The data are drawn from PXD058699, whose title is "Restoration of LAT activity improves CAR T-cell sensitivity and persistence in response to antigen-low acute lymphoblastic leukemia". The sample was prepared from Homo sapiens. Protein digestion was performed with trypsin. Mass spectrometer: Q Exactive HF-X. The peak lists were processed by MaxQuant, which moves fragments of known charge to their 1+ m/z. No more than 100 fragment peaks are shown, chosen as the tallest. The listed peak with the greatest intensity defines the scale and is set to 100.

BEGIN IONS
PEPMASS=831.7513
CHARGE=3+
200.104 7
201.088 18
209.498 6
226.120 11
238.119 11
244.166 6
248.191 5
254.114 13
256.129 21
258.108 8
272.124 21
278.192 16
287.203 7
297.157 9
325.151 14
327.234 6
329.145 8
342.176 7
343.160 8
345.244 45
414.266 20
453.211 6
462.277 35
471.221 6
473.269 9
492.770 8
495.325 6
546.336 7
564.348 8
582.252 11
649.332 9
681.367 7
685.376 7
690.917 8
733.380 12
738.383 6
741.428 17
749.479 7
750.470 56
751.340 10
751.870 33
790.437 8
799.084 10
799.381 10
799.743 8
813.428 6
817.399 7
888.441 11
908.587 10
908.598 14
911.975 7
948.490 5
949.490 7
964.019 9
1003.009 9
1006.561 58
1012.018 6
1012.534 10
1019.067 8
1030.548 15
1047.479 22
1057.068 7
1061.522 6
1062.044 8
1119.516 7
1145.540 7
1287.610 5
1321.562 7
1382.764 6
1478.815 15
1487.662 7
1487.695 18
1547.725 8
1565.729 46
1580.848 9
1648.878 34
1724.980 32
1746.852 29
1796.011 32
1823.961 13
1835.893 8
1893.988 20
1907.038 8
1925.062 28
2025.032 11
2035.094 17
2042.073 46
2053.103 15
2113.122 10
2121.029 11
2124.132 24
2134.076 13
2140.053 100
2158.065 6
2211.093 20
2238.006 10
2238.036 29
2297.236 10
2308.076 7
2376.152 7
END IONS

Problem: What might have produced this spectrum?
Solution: EAAAQEAGADTPGK(+4.03)GEPPAPK(+4.03)S(+79.97)PPK(+4.03) (confidence 99%)

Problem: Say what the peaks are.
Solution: 1006.561 (y9+), 345.244 (y3+), 1724.980 (y18-H3PO4+), 1796.011 (y19-H3PO4+), 1925.062 (y20-H3PO4+), 2124.132 (y22-H3PO4+), 272.124 (b3+), 256.129 (internal TPG), 414.266 (y4-H3PO4+), 1893.988 (y19+), 1487.695 (b16+), 201.088 (b2+), 1478.815 (y14+), 2053.103 (y21-H3PO4+), 325.151 (b4-H2O+), 2134.076 (y21-NH3+), 254.114 (b3-H2O+), 582.252 (b6-H2O+), 238.119 (internal TPG-H2O), 908.587 (y9-H3PO4+), 1003.009 (y20-H2O++), 473.269 (internal PGK(+4.03)GE), 790.437 (y15++), 329.145 (internal AQE), 258.108 (internal EAG), 690.917 (y14-H3PO4++), 343.160 (b4+), 200.104 (internal AGA), 287.203 (internal PGK(+4.03)), 342.176 (internal AAAQ), 911.975 (y18++), 453.211 (b5-H2O+), 1012.018 (y20++), 495.325 (internal PPAPK(+4.03)), 471.221 (b5+), 327.234 (y3-H2O+), 248.191 (y2+)

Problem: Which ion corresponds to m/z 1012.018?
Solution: The signal at m/z 1012.018 corresponds to y20++, namely the last 20 residues (EAGADTPGKGEPPAPKSPPK), charge 2+.

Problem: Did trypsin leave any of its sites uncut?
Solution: Count: 0.

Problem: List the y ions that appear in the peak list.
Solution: y2, y3, y9, y14, y15, y18, y19 and y20.

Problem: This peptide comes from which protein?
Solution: Formin-like protein 1 (FMNL1, O95466), residues 1010 to 1034.